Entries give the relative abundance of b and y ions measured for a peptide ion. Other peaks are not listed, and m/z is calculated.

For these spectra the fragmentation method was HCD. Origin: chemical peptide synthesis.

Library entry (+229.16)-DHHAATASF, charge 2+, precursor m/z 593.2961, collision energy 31
-----
[166.086,13] "y1"
[253.118,21] "y2"
[324.155,5] "y3"
[345.197,29] "b1"
[345.680,100] "b4²⁺"
[381.198,81] "b5²⁺"
[431.722,49] "b6²⁺"
[467.241,43] "b7²⁺"
[482.256,49] "b2"
[510.757,22] "b8²⁺"
[619.315,40] "b3"
[690.352,41] "b4"
[761.389,25] "b5"
[862.437,8] "b6"
[933.474,6] "b7"
-----

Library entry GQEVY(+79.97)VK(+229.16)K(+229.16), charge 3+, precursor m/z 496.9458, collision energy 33
-----
[186.087,32] "b2"
[315.130,14] "b3"
[367.270,33] "y2²⁺"
[376.276,24] "y1"
[414.198,1] "b4"
[416.805,30] "y3²⁺"
[538.320,100] "y4²⁺"
[587.854,74] "y5²⁺"
[652.375,19] "y6²⁺"
-----

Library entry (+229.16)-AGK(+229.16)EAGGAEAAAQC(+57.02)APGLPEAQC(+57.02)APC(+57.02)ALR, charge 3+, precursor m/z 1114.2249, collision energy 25
-----
[175.119,3] "y1"
[422.768,1] "b4²⁺"
[615.348,5] "b9²⁺"
[616.324,12] "y5"
[636.795,13] "y11²⁺"
[650.867,4] "b10²⁺"
[686.385,10] "b11²⁺"
[687.361,4] "y6"
[693.337,2] "y12²⁺"
[721.904,13] "b12²⁺"
[770.374,41] "y14²⁺"
[785.933,20] "b13²⁺"
[805.893,8] "y15²⁺"
[847.391,5] "y7"
[865.948,25] "b14²⁺"
[885.908,3] "y16²⁺"
[901.467,100] "b15²⁺"
[975.450,4] "y8"
[978.504,13] "b17²⁺"
[985.456,2] "y18²⁺"
[1035.046,87] "b18²⁺"
[1046.487,6] "y9"
[1148.094,6] "b20²⁺"
[1175.530,1] "y10"
[1183.612,6] "b21²⁺"
[1229.689,2] "b9"
[1247.642,5] "b22²⁺"
[1272.582,55] "y11"
[1300.726,2] "b10"
[1327.657,4] "b23²⁺"
[1363.176,9] "b24²⁺"
[1371.763,3] "b11"
[1385.666,2] "y12"
[1539.741,33] "y14"
[1570.859,3] "b13"
[1583.778,2] "b28²⁺"
[1610.778,4] "y15"
[1730.890,2] "b14"
[1770.808,3] "y16"
[1801.927,7] "b15"
-----

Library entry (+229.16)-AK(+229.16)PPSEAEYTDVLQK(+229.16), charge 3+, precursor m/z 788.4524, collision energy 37
-----
[301.207,22] "b1"
[329.736,27] "b2²⁺"
[376.276,91] "y1"
[378.263,6] "b3²⁺"
[470.305,12] "b5²⁺"
[504.334,77] "y2"
[534.826,51] "b6²⁺"
[570.345,27] "b7²⁺"
[617.418,64] "y3"
[634.866,100] "b8²⁺"
[658.465,47] "b2"
[716.398,23] "b9²⁺"
[716.487,31] "y4"
[766.922,15] "b10²⁺"
[824.435,95] "b11²⁺"
[831.514,29] "y5"
[853.446,11] "y13²⁺"
[873.969,20] "b12²⁺"
[930.511,4] "b13²⁺"
[932.561,28] "y6"
[1032.075,4] "y14²⁺"
[1095.625,20] "y7"
[1139.682,7] "b7"
[1224.667,5] "y8"
[1268.725,10] "b8"
[1295.704,8] "y9"
[1647.863,4] "b11"
[1705.885,5] "y13"
-----

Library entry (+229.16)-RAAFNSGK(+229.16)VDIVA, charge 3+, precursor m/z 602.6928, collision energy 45
-----
[189.123,24] "y2"
[193.639,18] "b1²⁺"
[229.158,9] "b2²⁺"
[264.676,12] "b3²⁺"
[338.211,9] "b4²⁺"
[386.271,21] "b1"
[395.232,30] "b5²⁺"
[438.748,12] "b6²⁺"
[457.308,9] "b2"
[467.259,15] "b7²⁺"
[528.346,12] "b3"
[645.888,30] "b8²⁺"
[675.385,42] "y11²⁺"
[695.422,9] "b9²⁺"
[752.935,100] "b10²⁺"
[789.457,12] "b5"
[876.489,3] "b6"
[933.510,24] "b7"
[1349.763,9] "y11"
-----

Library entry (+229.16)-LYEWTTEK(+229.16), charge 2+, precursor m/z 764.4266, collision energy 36
-----
[343.254,100] "b1"
[376.276,63] "y1"
[505.318,32] "y2"
[506.318,50] "b2"
[606.366,46] "y3"
[635.360,92] "b3"
[707.414,59] "y4"
[821.440,35] "b4"
[893.493,62] "y5"
[922.487,24] "b5"
[1022.536,38] "y6"
[1023.535,18] "b6"
[1152.578,19] "b7"
[1185.599,61] "y7"
-----

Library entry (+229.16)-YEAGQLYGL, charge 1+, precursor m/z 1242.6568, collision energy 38
-----
[352.187,2] "y3"
[393.234,53] "b1"
[522.276,99] "b2"
[593.313,40] "b3"
[650.335,57] "b4"
[778.393,100] "b5"
[891.477,21] "b6"
[1054.541,5] "b7"
[1111.562,2] "b8"
-----

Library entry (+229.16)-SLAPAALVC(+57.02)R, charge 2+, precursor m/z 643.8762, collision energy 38
-----
[175.119,73] "y1"
[317.202,90] "b1"
[335.150,14] "y2"
[393.718,2] "y7²⁺"
[430.286,82] "b2"
[434.218,8] "y3"
[501.323,100] "b3"
[547.302,5] "y4"
[598.376,18] "b4"
[618.339,6] "y5"
[669.413,31] "b5"
[689.376,5] "y6"
[740.450,61] "b6"
[786.429,53] "y7"
[853.534,30] "b7"
[857.466,23] "y8"
[952.603,7] "b8"
[970.550,13] "y9"
[1112.634,6] "b9"
-----

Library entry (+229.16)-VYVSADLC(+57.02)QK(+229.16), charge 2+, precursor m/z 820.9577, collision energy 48
-----
[329.239,100] "b1"
[376.276,23] "y1"
[492.302,54] "b2"
[504.334,9] "y2"
[591.370,14] "b3"
[664.365,8] "y3"
[678.402,10] "b4"
[749.440,2] "b5"
[777.449,5] "y4"
[864.466,15] "b6"
[892.476,1] "y5"
-----

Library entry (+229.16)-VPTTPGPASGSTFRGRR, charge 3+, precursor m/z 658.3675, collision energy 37
-----
[175.119,66] "y1"
[329.239,100] "b1"
[388.242,2] "y3"
[527.339,4] "b3"
[596.321,2] "y11²⁺"
[624.831,1] "y12²⁺"
[628.387,15] "b4"
[673.358,14] "y13²⁺"
[723.882,3] "y14²⁺"
[774.406,4] "y15²⁺"
[782.461,7] "b6"
[793.430,25] "b14²⁺"
[821.941,2] "b15²⁺"
[822.932,51] "y16²⁺"
[879.491,14] "y7"
[899.992,15] "b16²⁺"
-----

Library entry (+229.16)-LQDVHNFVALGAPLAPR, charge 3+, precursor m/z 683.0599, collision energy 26
-----
[272.172,5] "y2"
[277.176,3] "y5²⁺"
[343.209,2] "y3"
[397.748,4] "y8²⁺"
[411.737,28] "b5²⁺"
[468.759,82] "b6²⁺"
[542.293,100] "b7²⁺"
[553.346,31] "y5"
[586.340,34] "b3"
[591.827,78] "b8²⁺"
[613.356,2] "y12²⁺"
[624.383,11] "y6"
[627.346,87] "b9²⁺"
[681.404,55] "y7"
[681.886,5] "y13²⁺"
[683.888,32] "b10²⁺"
[685.408,12] "b4"
[712.398,18] "b11²⁺"
[731.420,11] "y14²⁺"
[747.917,13] "b12²⁺"
[794.488,21] "y8"
[822.467,4] "b5"
[865.525,35] "y9"
[888.504,1] "b15²⁺"
[964.594,13] "y10"
[1111.662,5] "y11"
[1225.705,4] "y12"
-----

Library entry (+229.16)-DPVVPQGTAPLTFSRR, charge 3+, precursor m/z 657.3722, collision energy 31
-----
[175.119,10] "y1"
[345.197,31] "b1"
[438.756,21] "y7²⁺"
[442.250,3] "b2"
[474.275,6] "y8²⁺"
[524.799,4] "y9²⁺"
[541.318,23] "b3"
[553.309,4] "y10²⁺"
[565.320,1] "y4"
[640.387,100] "b4"
[665.865,42] "y12²⁺"
[666.368,24] "y5"
[715.399,5] "y13²⁺"
[764.933,2] "y14²⁺"
[779.452,4] "y6"
[813.460,98] "y15²⁺"
[865.498,6] "b6"
[876.505,24] "y7"
[898.499,14] "b15²⁺"
[922.520,3] "b7"
[947.542,4] "y8"
[1023.567,4] "b8"
[1048.590,2] "y9"
[1094.604,9] "b9"
[1105.611,4] "y10"
[1330.723,5] "y12"
-----